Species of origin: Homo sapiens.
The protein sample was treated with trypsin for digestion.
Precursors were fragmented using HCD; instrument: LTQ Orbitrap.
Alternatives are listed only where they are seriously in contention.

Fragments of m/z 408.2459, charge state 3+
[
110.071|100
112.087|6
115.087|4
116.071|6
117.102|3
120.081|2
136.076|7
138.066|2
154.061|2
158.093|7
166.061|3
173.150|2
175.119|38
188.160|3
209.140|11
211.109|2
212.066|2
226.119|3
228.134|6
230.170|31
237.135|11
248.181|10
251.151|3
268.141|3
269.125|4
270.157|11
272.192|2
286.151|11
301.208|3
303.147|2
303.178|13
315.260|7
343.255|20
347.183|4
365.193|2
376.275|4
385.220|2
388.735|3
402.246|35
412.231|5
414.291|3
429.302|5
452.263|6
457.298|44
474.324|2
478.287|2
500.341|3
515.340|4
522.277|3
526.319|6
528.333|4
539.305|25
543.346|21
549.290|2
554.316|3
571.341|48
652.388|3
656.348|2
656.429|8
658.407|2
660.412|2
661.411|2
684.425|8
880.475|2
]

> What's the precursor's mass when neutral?
By the relation M = (m/z − 1.00728) × 3, M is 1221.716 Da.

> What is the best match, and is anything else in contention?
{"[+229.1629]-LNNLHVQR": "99%"}

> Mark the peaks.
y1 175.119
y2 303.178
y3 402.246
y4 539.305
y4^2 270.157
y5 652.388
y7 880.475
b1 343.255
b2 457.298
b3 571.341
b4 684.425
y1-NH3 158.093
y2-NH3 286.151
y3-NH3 385.220
y4-NH3 522.277
b3-NH3 554.316
b6-NH3^2 452.263
a1 315.260
a2 429.302
a3 543.346
a4 656.429
HV-CO internal 209.140
NL internal 228.134
HV internal 237.135
LH internal 251.151
NLH internal 365.193
imm(H) 110.071
imm(R-NH3) 112.087
tag ion 230.170